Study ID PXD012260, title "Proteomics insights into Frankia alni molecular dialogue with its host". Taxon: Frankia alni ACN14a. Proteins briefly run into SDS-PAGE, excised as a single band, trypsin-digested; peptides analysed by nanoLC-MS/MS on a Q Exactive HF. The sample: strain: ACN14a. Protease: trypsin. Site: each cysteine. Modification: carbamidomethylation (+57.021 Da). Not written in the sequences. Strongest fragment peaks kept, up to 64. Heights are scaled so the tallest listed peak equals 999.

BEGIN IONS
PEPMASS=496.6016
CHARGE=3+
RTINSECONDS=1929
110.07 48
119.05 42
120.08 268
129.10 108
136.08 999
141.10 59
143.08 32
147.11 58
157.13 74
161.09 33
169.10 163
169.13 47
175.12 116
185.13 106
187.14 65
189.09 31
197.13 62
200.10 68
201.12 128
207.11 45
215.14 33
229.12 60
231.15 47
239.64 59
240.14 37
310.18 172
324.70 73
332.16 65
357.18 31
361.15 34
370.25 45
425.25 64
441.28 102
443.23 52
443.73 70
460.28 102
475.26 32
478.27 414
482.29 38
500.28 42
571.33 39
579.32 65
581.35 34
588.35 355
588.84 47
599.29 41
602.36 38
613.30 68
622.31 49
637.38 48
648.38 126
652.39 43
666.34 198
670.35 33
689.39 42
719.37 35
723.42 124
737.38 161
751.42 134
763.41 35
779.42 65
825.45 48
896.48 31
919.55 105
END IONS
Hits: {"KQIAFYASTPAYK": "confident"}
Modified residues: none | Precursor mass error: +0.6 ppm | Share of listed intensity explained: 65% | Backbone bonds with an ion: 9 of 12 | Organism: Frankia alni
Peak labels: b2-H2O²⁺ = 120.08 | y1-H2O = 129.10 | imm(Y) = 136.08 | int PA-CO = 141.10 | y1 = 147.11 | int IA-CO = 157.13 | int ST-CO = 161.09 | int PA = 169.10 | int IA = 185.13 | int ST = 189.09 | y4²⁺ = 239.64 | b2-NH3 = 240.14 | y2 = 310.18 | int PAY = 332.16 | int ASTP = 357.18 | b3 = 370.25 | b4 = 441.28 | y4 = 478.27 | b5-NH3 = 571.33 | y5 = 579.32 | b5 = 588.35 | y6 = 666.34 | y7-H2O = 719.37 | a6 = 723.42 | y7 = 737.38 | b6 = 751.42